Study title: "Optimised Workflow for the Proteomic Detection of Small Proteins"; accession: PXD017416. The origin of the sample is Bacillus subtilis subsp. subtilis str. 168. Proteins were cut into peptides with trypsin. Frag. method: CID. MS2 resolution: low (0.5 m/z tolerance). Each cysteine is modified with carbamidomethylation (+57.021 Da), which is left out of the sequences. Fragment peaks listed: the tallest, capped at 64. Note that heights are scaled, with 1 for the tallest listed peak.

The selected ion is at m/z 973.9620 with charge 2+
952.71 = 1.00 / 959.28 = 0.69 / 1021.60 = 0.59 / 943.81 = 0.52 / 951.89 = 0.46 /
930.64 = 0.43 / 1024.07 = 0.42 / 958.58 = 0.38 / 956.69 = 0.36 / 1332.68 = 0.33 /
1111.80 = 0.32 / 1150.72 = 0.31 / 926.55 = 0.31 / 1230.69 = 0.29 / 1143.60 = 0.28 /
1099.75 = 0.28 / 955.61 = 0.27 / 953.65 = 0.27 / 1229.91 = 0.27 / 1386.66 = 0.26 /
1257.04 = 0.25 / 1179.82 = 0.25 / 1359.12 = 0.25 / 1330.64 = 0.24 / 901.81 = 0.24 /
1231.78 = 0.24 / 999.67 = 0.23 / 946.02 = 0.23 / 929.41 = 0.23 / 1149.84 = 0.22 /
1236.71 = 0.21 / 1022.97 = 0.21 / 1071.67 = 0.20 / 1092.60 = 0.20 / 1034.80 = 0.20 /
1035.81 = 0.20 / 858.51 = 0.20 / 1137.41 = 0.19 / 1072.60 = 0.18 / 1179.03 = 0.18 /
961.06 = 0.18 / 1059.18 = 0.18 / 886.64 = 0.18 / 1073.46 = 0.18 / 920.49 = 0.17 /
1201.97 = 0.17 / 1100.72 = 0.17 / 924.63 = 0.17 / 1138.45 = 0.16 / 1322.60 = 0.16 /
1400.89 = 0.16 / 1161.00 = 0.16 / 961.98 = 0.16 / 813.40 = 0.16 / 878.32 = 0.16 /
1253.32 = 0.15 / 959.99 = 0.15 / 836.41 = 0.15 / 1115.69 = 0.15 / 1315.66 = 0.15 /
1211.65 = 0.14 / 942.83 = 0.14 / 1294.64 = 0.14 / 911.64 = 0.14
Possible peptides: unknown